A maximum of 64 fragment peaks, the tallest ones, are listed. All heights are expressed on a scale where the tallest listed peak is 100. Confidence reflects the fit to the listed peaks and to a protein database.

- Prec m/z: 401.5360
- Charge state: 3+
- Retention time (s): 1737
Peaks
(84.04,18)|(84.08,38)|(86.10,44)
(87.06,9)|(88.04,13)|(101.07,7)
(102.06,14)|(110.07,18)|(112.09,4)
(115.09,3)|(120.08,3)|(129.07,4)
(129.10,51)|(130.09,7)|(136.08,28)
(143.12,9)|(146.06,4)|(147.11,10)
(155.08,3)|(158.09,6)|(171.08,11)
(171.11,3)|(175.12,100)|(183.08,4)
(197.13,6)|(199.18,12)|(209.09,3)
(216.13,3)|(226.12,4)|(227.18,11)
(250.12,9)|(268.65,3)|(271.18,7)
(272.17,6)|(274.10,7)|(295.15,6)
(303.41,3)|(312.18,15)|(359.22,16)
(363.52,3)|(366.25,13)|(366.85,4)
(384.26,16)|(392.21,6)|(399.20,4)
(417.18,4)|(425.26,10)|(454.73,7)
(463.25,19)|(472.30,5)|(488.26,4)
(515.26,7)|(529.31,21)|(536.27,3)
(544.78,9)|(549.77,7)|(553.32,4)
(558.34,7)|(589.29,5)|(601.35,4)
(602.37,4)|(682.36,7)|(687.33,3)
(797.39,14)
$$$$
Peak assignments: 175.12 [y1+], 312.18 [y2+], 425.26 [y3+], 553.32 [y4+], 682.36 [y5+], 797.39 [y6+], 399.20 [y6++], 463.25 [y7++], 544.78 [y8++], 363.52 [y8+++], 158.09 [y1-NH3+], 295.15 [y2-NH3+], 268.65 [y4-NH3++], 454.73 [y7-NH3++], 87.06 [a1+], 250.12 [a2+], 84.04 [imm(E-H2O)], 84.08 [imm(K-NH3)], 86.10 [imm(L/I)], 88.04 [imm(D)], 101.07 [imm(Q)], 102.06 [imm(E)], 110.07 [imm(H)], 112.09 [imm(R-NH3)], 136.08 [imm(Y)]
Possible identities:
  NYKDEQLHR (confident)
Modifications: none; Theoretical neutral mass: 1201.5840 Da; Share of listed intensity explained: 57%; Cleavages seen: 8 of 8; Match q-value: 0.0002; Organism: Homo sapiens

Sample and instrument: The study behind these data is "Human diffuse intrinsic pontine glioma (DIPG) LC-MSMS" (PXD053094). The sample was sourced from Homo sapiens. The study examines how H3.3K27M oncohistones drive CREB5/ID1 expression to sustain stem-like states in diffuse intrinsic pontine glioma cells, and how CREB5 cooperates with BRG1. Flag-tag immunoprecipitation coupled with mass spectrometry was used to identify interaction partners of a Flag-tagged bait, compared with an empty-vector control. Protease for the digest: trypsin. The fragmentation method was HCD, and the measurements were made on Q Exactive HF.